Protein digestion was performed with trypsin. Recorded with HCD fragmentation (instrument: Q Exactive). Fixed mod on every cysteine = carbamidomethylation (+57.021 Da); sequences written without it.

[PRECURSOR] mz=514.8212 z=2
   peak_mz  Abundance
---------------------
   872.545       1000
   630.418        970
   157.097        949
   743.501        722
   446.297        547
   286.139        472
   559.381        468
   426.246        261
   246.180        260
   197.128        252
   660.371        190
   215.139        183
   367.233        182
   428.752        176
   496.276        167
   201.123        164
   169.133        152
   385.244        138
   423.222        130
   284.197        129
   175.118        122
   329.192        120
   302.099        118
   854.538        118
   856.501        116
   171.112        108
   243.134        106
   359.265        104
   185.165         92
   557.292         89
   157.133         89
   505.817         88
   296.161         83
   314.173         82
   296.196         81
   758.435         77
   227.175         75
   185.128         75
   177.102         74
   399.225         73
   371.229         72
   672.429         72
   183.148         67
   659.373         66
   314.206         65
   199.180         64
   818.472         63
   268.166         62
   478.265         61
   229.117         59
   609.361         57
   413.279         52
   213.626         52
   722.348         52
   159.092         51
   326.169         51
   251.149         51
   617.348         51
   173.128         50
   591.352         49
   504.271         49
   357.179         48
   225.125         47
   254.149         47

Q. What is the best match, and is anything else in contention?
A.
1. GVELALSIVK	very strong

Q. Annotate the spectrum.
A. 157.097 b2 | 157.133 int(LA-CO) | 173.128 int(LS-CO) | 185.128 int(LA) | 201.123 int(LS) | 215.139 int(EL-CO) | 225.125 int(EL-H2O) | 229.117 int(VE) | 243.134 int(EL) | 246.180 y2 | 286.139 b3 | 296.161 int(ELA-H2O) | 296.196 int(LSI-H2O) | 314.173 int(ELA) | 314.206 int(LSI) | 359.265 y3 | 371.229 a4 | 385.244 int(LALS) | 399.225 b4 | 413.279 int(LSIV) | 446.297 y4 | 505.817 precursor-H2O++ | 559.381 y5 | 630.418 y6 | 743.501 y7 | 854.538 y8-H2O | 872.545 y8

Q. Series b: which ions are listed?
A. b2, b3 and b4.

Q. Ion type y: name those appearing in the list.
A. y2, y3, y4, y5, y6, y7 and y8.

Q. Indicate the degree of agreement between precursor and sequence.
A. The calculated value is m/z 514.8211, and the resulting error is +0.1 ppm.

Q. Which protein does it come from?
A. Ribose 5-phosphate isomerase B (rpiB, O67211), residues 112 to 121.